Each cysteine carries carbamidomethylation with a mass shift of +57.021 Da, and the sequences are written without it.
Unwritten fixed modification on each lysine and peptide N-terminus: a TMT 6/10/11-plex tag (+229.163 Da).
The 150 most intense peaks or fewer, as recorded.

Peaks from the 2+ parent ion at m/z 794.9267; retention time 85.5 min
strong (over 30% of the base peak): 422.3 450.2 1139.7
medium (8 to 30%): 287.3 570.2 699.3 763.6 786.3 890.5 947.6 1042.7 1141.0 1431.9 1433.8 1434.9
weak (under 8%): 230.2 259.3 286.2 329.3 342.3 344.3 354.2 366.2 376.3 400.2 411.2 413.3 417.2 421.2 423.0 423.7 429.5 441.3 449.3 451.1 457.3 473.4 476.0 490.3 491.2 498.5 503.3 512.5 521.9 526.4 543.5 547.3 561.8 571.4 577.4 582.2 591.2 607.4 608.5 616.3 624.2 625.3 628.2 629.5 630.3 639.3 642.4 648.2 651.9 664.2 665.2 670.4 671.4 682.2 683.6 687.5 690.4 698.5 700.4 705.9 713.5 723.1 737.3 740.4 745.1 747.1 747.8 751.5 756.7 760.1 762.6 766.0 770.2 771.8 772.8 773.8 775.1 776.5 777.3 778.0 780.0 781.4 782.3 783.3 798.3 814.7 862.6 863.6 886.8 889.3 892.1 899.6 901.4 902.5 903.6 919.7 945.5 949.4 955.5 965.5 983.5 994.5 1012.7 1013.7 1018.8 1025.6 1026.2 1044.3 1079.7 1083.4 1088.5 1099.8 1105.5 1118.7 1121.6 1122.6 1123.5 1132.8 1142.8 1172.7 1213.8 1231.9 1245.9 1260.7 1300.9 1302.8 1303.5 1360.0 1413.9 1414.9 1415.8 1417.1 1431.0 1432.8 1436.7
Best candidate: GYPPFVGPQQNR 0.99
PTMs: only the fixed ones; Chemical formula: C70[13C]4H110N19[15N]O19; Calculated mass: 1587.8361 Da; Explained intensity: 66%; Cleavages seen: 8 of 11; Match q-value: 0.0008; Protein: Polyadenylate-binding protein (PAPYR_3454, A0ABQ8UML7); Measured neutral mass: 1587.839 Da
Peak labels:
- 642.4: y5
- 699.3: y6
- 945.5: y8
- 1042.7: y9
- 1139.7: y10
- 570.2: y10^2
- 1302.8: y11
- 287.3: b1
- 450.2: b2
- 547.3: b3
- 890.5: b6
- 947.6: b7
- 1172.7: b9
- 1414.9: b11
- 1122.6: y10-NH3
- 259.3: a1
- 422.3: a2
- 763.6: a5
- 862.6: a6
- 919.7: a7
- 786.3: prec-H2O^2
- 451.1: b2+i
- 700.4: y6+i
- 1123.5: y10-NH3+i
- 1415.8: b11+i

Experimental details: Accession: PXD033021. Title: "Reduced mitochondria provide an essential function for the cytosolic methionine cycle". The sample was prepared from Paratrimastix pyriformis. Proteins were subjected to digestion with trypsin. Tandem mass spectra were obtained on Orbitrap Fusion by means of CID fragmentation. Fragments were measured at unit resolution, so match them within 0.5 m/z.